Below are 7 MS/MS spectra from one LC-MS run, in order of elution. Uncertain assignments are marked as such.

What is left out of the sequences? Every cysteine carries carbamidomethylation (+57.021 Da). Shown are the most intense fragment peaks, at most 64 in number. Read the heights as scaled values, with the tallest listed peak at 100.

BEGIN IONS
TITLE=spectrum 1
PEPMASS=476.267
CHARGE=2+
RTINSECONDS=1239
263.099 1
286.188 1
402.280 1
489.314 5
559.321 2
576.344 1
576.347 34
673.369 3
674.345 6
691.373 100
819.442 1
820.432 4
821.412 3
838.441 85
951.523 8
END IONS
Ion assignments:
691.373	y6
838.441	y7
576.347	y5
951.523	parent
674.345	y6-NH3
489.314	y4
820.432	y7-H2O
673.369	y6-H2O
821.412	y7-NH3
559.321	y5-NH3
402.280	y3
286.188	y2-NH3
Peptide: IFDSSVKR
ID confidence: 0.99
Bond coverage: 5 of 7 | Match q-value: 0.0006

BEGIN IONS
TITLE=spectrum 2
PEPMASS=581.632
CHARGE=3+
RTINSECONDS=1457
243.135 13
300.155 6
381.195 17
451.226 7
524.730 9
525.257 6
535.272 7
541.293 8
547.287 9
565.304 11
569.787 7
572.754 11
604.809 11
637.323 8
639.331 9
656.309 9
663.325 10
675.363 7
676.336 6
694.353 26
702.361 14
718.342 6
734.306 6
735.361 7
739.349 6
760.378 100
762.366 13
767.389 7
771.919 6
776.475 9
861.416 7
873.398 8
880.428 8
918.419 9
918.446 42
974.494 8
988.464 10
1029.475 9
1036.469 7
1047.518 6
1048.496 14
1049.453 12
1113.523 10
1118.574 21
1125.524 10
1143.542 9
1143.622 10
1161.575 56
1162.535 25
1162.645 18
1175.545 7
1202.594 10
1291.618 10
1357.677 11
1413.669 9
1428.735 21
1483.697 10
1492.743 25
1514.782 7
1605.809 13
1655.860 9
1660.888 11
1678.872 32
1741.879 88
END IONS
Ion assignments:
694.353	b6
1492.743	y13
1118.574	b10-H2O
1428.735	y13-CH4SO
1605.809	y14
565.304	b5
880.428	b8
735.361	y6
676.336	b6-H2O
718.342	y6-NH3
Peptide: HISINEADKQAM[+15.9949]LEK
ID confidence: 0.90
Bond coverage: 6 of 14 | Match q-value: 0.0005

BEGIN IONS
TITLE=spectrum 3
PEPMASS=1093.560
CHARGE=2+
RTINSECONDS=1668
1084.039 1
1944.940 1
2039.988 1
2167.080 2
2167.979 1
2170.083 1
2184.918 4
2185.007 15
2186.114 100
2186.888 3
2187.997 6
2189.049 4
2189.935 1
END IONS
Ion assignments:
2186.114	parent
1944.940	y16
2039.988	b17
Peptide: KIHIKEDYLNEEGNLDQK
ID confidence: 0.60

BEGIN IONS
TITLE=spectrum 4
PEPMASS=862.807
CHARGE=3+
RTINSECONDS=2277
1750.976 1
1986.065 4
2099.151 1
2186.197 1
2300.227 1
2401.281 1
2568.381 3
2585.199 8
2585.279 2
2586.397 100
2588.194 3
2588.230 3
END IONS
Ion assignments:
2586.397	parent
1986.065	y19
2186.197	y21
2300.227	y22
2401.281	y23
2099.151	y20
Peptide: GKTNSISFPATVSHDKGVISLVSNK
ID confidence: 0.60

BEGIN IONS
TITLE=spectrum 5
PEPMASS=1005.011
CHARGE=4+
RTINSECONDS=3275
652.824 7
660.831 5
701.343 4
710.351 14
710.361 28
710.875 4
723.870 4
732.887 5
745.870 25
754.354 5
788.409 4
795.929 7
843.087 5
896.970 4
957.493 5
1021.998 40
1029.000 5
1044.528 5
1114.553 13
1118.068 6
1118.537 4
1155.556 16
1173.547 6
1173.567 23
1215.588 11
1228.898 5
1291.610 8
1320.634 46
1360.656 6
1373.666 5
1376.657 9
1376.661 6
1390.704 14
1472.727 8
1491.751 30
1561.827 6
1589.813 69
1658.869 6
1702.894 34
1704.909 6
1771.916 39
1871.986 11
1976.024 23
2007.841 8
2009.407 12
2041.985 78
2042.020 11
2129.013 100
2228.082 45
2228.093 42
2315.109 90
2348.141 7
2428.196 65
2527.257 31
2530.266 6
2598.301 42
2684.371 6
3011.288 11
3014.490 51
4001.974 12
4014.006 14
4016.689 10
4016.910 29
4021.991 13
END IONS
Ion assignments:
2129.013	y17
2315.109	y19
2041.985	y16
1589.813	b14
2428.196	y20
1320.634	b11
2228.082	y18
2598.301	y22
1771.916	b16-H2O
1702.894	b15
2527.257	y21
745.870	b13++
1173.567	b10
1976.024	b18
1155.556	b10-H2O
710.351	b12++
1114.553	y18++
1871.986	b17-NH3
1472.727	b13-H2O
1376.661	y11
1044.528	b9
843.087	y21+++
957.493	b8
701.343	b12-H2O++
Peptide: KQIEETDLSEFVAVLSVSPYYNKPNQEGLYQHYK
ID confidence: 0.90
Bond coverage: 12 of 33 | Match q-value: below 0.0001

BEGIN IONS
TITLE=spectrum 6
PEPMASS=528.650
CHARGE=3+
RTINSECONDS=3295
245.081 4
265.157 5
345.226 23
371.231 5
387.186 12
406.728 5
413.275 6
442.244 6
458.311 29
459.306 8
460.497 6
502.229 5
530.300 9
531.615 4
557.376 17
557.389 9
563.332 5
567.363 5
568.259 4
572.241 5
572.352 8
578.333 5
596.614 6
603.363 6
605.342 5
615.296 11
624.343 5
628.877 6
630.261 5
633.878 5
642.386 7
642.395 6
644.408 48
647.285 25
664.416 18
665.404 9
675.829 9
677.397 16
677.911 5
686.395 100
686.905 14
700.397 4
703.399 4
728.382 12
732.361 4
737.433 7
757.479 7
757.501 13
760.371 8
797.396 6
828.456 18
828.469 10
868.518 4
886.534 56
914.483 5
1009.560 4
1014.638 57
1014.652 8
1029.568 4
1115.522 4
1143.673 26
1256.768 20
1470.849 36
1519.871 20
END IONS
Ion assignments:
686.395	y12++
1014.638	y9
886.534	y8
644.408	y6
1470.849	y13
458.311	y4
1143.673	y10
345.226	y3
1256.768	y11
557.376	y5
677.397	y12-H2O++
757.501	y7
387.186	int. EKE
628.877	y11++
413.275	int. LSVI
371.231	int. IEK
563.332	y10-H2O++
1009.560	b9-H2O
868.518	y8-H2O
Peptide: LVDIEKELSVIVAR
ID confidence: 0.99
Bond coverage: 11 of 13 | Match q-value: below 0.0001

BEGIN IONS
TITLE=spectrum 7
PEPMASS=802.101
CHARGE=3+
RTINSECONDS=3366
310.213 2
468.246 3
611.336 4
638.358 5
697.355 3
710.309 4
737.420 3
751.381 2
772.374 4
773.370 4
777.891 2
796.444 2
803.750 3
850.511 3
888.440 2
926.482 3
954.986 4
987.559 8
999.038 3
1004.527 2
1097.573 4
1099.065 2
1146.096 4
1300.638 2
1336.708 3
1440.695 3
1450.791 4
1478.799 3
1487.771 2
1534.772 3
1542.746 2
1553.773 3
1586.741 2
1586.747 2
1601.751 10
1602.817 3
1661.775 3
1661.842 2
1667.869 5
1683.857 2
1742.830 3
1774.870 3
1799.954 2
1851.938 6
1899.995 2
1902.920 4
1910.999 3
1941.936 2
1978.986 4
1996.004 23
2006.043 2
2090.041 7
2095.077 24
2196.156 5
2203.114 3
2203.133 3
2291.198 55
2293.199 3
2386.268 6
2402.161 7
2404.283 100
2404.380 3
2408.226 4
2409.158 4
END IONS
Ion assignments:
2404.283	parent
2291.198	y21
2095.077	y19
1996.004	y18
987.559	y9
638.358	y6
1667.869	b15
1978.986	y18-NH3
1097.573	y20++
954.986	y17++
1146.096	y21++
611.336	b6
737.420	y7
850.511	y8
1478.799	y13
926.482	b9
468.246	y4
1300.638	b12-H2O
310.213	b3
777.891	b14++
2006.043	b19-H2O
Peptide: IPVVSDLSDYQTVHLVGLSFSK
ID confidence: 0.99
Bond coverage: 12 of 21 | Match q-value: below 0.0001

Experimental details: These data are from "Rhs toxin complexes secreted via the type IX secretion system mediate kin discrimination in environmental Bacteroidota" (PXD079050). Organism(s): Chryseobacterium nematophagum. Overnight culture supernatants were filtered and proteins precipitated with TCA, then digested with trypsin by FASP. Peptides were run by nanoLC on a C18 Aurora column coupled to a timsTOF HT in DDA-PASEF mode. Experimental condition: material: culture supernatant (secreted proteins); time: overnight culture; extract: TCA precipitation. Enzyme used for proteolysis: trypsin. Data were collected on timsTOF HT.